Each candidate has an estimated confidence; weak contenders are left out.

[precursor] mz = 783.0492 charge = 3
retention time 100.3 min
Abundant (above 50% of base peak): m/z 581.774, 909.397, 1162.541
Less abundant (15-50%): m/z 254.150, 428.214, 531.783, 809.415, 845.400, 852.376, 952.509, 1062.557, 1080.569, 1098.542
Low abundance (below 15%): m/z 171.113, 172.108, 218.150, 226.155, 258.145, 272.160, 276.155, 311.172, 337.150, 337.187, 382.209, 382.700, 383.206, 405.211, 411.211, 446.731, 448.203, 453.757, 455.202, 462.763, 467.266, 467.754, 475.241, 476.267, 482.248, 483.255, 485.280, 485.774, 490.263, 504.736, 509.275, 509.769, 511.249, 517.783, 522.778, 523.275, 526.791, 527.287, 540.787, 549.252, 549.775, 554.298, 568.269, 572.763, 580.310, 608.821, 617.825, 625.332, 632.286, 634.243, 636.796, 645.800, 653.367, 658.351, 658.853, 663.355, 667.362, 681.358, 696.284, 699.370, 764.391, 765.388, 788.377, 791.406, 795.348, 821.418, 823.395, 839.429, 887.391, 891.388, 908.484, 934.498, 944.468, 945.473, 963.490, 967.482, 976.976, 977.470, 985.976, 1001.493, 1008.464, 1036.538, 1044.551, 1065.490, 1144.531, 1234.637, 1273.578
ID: unidentified
Precursor neutral mass: 2346.126 Da

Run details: Peptides were produced with trypsin as the protease. Instrument: Q Exactive; fragmentation: HCD.